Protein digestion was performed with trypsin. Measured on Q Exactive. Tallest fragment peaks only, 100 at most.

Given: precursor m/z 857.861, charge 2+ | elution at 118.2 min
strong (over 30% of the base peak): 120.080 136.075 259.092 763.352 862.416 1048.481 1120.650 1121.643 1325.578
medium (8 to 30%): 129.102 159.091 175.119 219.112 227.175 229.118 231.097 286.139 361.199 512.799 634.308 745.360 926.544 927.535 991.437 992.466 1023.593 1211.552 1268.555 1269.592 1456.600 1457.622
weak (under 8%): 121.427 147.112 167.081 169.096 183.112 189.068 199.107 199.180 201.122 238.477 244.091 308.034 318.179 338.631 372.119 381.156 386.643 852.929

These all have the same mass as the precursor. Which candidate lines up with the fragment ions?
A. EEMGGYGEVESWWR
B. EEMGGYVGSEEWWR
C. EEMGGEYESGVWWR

The answer is A, EEMGGYGEVESWWR.

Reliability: 99%
Peak labels: imm(Y) = 136.075 | imm(W) = 159.091 | y1 = 175.119 | internal-MG = 189.068 | internal-EV-CO = 201.122 | internal-EV = 229.118 | a2 = 231.097 | b2 = 259.092 | internal-GEV = 286.139 | y2 = 361.199 | b3-H2O = 372.119 | y4 = 634.308 | y5 = 763.352 | y6 = 862.416 | y8 = 1048.481 | y9 = 1211.552 | y10 = 1268.555 | y11 = 1325.578